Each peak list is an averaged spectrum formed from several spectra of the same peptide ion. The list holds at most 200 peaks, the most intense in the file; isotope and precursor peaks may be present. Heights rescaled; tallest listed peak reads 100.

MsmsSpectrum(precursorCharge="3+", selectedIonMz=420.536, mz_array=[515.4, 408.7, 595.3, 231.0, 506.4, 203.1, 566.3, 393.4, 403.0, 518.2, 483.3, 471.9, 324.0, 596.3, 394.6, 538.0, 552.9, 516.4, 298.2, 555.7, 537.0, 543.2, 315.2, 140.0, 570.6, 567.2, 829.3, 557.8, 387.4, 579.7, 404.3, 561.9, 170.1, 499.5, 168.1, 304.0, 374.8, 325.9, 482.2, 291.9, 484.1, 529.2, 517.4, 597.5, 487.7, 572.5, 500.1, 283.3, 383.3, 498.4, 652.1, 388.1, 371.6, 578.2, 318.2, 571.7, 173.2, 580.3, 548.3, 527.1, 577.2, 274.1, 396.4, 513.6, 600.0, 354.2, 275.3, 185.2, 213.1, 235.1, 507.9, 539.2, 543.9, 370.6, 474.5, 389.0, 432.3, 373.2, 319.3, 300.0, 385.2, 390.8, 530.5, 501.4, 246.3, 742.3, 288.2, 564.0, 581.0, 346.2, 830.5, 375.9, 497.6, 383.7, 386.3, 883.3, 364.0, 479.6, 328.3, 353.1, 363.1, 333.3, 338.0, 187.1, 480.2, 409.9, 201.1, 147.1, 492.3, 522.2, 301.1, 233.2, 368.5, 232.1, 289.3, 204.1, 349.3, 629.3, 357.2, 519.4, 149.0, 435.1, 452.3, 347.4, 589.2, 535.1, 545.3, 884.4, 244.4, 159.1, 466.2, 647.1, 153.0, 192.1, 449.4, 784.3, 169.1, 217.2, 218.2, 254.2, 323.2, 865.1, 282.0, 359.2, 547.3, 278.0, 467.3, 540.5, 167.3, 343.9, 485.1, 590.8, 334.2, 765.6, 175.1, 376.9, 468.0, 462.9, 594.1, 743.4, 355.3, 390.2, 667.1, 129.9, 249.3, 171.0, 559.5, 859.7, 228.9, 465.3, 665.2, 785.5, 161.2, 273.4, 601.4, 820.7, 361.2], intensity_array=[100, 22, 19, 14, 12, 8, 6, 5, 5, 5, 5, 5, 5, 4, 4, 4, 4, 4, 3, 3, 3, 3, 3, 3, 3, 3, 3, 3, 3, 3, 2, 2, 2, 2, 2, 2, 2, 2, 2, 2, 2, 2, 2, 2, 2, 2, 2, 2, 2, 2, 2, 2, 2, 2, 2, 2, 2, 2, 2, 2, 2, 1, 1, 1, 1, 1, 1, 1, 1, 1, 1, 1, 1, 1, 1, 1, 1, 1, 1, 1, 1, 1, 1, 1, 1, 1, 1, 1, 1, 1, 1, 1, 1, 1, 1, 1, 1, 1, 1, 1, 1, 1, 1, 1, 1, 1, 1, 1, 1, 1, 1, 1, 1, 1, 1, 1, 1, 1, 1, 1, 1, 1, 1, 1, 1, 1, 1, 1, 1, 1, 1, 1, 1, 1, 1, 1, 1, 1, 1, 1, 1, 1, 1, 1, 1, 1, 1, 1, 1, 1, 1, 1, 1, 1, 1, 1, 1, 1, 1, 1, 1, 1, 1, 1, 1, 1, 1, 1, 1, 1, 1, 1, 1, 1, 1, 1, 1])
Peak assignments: 595.3 y_5, 298.2 y_5²⁺, 829.3 y_7 +SM[Oxidation], 471.9 y_8²⁺ +L, 515.4 y_9²⁺ +S, 579.7 y_10²⁺ +E, 231.0 b_2 +TE, 518.2 b_5 +SLS, 506.4 y_9-H2O²⁺, 203.1 a_2, 596.3 y_5 iso1
Candidate peptides: {"TESLSM[Oxidation]PDHVK": 0.99}
Share of listed intensity explained: 42%; Bond coverage: 6 of 10; From protein: Lon protease homolog, mitochondrial (pim1, Q09769); Protein positions: 480-490; Residues whose order the peaks leave open: P7-K11

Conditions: The sample was prepared from Schizosaccharomyces pombe. The technique used to fragment the peptides was CID. Low-resolution MS/MS; allow 0.5 m/z on fragment masses.